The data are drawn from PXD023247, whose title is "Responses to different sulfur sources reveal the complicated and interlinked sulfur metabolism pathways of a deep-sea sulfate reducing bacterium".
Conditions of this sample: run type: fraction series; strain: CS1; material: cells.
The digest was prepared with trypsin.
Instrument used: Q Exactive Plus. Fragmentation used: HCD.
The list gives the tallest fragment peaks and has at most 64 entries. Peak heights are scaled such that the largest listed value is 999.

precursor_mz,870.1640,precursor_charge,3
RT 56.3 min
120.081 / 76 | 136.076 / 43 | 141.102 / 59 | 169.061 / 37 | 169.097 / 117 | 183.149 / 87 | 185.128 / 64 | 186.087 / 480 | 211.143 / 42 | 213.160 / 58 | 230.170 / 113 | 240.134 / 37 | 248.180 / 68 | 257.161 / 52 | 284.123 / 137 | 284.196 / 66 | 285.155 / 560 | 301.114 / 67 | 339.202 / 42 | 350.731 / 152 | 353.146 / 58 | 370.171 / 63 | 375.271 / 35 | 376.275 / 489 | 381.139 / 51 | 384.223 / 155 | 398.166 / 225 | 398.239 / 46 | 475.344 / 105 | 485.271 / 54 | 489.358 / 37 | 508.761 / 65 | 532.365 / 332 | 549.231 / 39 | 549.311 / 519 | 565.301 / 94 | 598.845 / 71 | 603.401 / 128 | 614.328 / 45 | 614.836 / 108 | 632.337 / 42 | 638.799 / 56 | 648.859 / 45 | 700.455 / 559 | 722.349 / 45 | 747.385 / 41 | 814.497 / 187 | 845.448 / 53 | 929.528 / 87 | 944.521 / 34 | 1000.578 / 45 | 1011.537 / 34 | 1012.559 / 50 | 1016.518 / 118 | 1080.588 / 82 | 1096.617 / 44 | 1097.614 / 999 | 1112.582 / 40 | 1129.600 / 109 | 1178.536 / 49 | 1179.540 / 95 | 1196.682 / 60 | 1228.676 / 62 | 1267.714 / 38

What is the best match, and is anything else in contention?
{"ANVVTFAQNALVLAVPADNPAGVK(tmt)": "confident"}

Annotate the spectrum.
F immonium	120.081
int PA-CO	141.102
b2-NH3	169.061
int PA	169.097
int AL	185.128
b2	186.087
int LV	213.160
tag ion	230.170
a3	257.161
int PAD	284.123
int ALV	284.196
b3	285.155
int ADN	301.114
int AVPA	339.202
y5++	350.731
y1	376.275
b4	384.223
int PADN	398.166
int NALV	398.239
y2	475.344
b5	485.271
y3	532.365
y9++	549.311
y10++	598.845
y4	603.401
b6-H2O	614.328
b6	632.337
y5	700.455
y6	814.497
y7	929.528
b10	1016.518
y9-NH3	1080.588
y9	1097.614
b11-NH3	1112.582
b11	1129.600
y10	1196.682
b12	1228.676
y11	1267.714

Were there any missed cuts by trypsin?
No missed sites.

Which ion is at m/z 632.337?
m/z 632.337 corresponds to b6, i.e. the first 6 residues (ANVVTF), charge 1+.